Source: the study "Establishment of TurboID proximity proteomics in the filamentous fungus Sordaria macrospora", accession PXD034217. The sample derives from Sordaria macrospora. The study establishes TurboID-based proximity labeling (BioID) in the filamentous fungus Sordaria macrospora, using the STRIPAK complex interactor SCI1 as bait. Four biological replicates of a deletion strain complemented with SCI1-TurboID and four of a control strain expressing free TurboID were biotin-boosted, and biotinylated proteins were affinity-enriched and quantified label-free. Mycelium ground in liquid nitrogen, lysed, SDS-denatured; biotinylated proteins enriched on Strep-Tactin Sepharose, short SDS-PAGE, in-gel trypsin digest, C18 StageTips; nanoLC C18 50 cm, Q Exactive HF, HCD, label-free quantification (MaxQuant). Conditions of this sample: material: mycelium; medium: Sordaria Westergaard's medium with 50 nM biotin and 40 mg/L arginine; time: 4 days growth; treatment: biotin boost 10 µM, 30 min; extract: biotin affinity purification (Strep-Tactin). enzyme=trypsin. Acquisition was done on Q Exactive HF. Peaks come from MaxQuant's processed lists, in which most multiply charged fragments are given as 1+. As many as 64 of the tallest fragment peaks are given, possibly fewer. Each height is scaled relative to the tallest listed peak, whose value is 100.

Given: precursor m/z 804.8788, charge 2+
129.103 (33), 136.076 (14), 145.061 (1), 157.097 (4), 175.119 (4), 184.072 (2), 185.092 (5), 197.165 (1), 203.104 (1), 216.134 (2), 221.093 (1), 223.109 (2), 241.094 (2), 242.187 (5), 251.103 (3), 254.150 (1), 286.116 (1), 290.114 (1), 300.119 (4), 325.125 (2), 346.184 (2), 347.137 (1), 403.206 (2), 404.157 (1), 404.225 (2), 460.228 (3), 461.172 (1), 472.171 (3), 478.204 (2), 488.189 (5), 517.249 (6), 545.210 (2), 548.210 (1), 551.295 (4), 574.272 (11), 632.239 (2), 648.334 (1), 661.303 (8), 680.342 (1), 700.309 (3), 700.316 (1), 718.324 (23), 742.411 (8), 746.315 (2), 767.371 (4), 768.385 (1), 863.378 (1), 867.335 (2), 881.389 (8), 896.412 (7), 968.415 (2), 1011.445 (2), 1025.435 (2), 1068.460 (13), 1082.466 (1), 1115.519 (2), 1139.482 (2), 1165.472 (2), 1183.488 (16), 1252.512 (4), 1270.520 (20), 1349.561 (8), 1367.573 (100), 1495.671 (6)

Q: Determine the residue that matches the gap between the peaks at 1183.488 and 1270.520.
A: Peak-to-peak difference 87.032; matches serine (S), residue mass 87.032.

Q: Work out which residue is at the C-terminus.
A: It is arginine (R).

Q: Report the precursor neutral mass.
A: It comes to 1607.743 Da, via (m/z − 1.00728) × 2.

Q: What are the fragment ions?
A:
m/z 175.12: y1
m/z 404.23: y3
m/z 551.30: y4
m/z 680.34: y5
m/z 767.37: y6
m/z 896.41: y7
m/z 1011.45: y8
m/z 1068.46: y9
m/z 1183.49: y10
m/z 1270.52: y11
m/z 1367.57: y12
m/z 1495.67: y13
m/z 242.19: b2
m/z 1165.47: y10-H2O
m/z 1252.51: y11-H2O
m/z 1349.56: y12-H2O
m/z 157.10: int(PS-CO)
m/z 185.09: int(PS)
m/z 300.12: int(PSN(deam))
m/z 472.17: int(PSN(deam)GD)

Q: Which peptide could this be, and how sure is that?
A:
* LKPSN(deam)GDESEFTQR (99%)

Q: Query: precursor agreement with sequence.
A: Error in ppm: +0.2 (calculated m/z 804.8786).